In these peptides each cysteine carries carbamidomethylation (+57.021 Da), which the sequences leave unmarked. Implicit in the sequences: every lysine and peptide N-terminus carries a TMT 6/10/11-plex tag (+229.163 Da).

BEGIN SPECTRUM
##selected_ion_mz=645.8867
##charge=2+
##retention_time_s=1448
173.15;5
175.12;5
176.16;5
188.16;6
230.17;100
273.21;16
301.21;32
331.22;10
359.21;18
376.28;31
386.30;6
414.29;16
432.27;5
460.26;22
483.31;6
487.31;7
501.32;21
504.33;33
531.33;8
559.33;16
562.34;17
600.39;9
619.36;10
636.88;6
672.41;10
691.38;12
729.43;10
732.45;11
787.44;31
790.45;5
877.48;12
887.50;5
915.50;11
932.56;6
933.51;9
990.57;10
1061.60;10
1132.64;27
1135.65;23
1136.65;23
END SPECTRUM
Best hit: ALSVEGEK (prob. 0.99)
Mods: only the fixed ones; Error: -0.6 ppm; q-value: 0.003; From protein: DmX-like protein 1 (Dmxl1, D4AA13); Location: 2373-2380; Taxon: Rattus norvegicus; Neutral mass: 1289.759 Da
Fragment assignments: [(230.17, "intact tag"), (273.21, "a1"), (301.21, "b1"), (376.28, "y1"), (386.30, "a2"), (414.29, "b2"), (483.31, "b3-18"), (487.31, "y2-18"), (501.32, "b3"), (562.34, "y3"), (600.39, "b4"), (636.88, "prec-18^2"), (691.38, "y4"), (729.43, "b5"), (790.45, "y5"), (877.48, "y6"), (887.50, "a7"), (915.50, "b7"), (990.57, "y7")]

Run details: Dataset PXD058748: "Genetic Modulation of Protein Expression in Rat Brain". Species: Rattus norvegicus. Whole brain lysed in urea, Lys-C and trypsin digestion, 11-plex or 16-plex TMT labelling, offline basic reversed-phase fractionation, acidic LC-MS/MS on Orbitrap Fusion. Recorded for this sample: material: whole brain. Protein cleavage by trypsin. Spectra were acquired by HCD fragmentation; the instrument was Orbitrap Fusion.